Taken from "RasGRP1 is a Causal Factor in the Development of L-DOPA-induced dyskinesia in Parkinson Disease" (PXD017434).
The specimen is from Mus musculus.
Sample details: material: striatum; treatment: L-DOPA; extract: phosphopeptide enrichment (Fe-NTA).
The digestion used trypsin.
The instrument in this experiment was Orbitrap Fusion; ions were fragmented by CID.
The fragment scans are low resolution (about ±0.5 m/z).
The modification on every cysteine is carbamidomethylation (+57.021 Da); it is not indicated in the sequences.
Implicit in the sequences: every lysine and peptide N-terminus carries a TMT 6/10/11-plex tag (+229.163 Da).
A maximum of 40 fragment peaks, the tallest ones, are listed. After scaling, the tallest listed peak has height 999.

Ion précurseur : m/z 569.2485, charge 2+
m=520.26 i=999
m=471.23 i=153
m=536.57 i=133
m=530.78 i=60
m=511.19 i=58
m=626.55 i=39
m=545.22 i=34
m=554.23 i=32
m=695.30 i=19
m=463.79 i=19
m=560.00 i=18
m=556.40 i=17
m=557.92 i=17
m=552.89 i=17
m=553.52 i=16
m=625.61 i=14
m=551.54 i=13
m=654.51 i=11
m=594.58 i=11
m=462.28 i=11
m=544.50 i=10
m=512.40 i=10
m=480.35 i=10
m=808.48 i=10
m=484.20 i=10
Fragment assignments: 626.55 (b4) | 520.26 (parent-H3PO4^2+)
Best candidate: SS[Phospho]AAS[Phospho]LGR
Probability correct: 50%
Other possibilities: S[Phospho]SAAS[Phospho]LGR 45%
The peaks do not settle the modification site.
Protein: Arf-GAP with GTPase, ANK repeat and PH domain-containing protein 2 (Agap2, Q3UHD9) | Residues: 1171-1178 | Protein's organism: Mus musculus | Neutral mass: 1136.482 Da